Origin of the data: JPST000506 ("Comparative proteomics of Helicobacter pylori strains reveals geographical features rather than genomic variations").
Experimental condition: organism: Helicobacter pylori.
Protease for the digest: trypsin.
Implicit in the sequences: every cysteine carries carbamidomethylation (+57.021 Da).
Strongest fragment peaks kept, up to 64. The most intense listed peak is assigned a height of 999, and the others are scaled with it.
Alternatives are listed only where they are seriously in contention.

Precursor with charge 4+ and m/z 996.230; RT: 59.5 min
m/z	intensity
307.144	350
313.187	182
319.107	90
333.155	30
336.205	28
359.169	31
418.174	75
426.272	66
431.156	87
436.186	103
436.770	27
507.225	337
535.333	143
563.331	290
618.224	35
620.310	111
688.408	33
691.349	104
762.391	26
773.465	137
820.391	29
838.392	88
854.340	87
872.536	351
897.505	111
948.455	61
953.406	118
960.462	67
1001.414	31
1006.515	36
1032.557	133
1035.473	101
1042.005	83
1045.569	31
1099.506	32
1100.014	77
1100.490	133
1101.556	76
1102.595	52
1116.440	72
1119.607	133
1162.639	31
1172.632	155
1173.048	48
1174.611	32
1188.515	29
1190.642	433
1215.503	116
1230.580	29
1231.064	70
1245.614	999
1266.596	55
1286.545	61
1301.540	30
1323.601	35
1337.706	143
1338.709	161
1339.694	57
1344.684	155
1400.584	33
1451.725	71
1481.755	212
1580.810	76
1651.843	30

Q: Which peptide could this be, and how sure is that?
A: AIQLHPLVCSAFNADFDGDQMAVHVPLSQEAIAECK (secure, 99%)

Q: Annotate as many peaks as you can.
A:
- y2, 307.14
- y3, 436.19
- y4, 507.23
- y5, 620.31
- y6, 691.35
- y7, 820.39
- y8, 948.46
- y9, 1035.47
- y11, 1245.61
- y12, 1344.68
- y13, 1481.76
- y14, 1580.81
- y15, 1651.84
- y19^2+, 1042.01
- y20^2+, 1099.51
- y21^2+, 1173.05
- y22^2+, 1230.58
- y34^3+, 1266.60
- b3, 313.19
- b4, 426.27
- b5, 563.33
- b7, 773.47
- b8, 872.54
- b8^2+, 436.77
- b9, 1032.56
- b10, 1119.61
- b11, 1190.64
- b12, 1337.71
- b13, 1451.73
- b20^2+, 1100.49
- y3-18, 418.17
- b11-18, 1172.63
- a5, 535.33
- a11, 1162.64
- internal CSA, 319.11
- internal AFN, 333.16
- internal VHV, 336.21
- y20^2+ isotope, 1100.01
- b12 isotope, 1338.71

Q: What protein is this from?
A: Bifunctional DNA-directed RNA polymerase subunit beta-beta' (rpoBC, O25806, Helicobacter pylori), residues 1835 to 1870.

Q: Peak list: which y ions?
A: y2, y3, y4, y5, y6, y7, y8, y9, y11, y12, y13, y14, y15, y19, y20, y21, y22 and y34.

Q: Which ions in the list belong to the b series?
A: b3, b4, b5, b7, b8, b9, b10, b11, b12, b13 and b20.

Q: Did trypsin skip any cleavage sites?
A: The peptide contains none.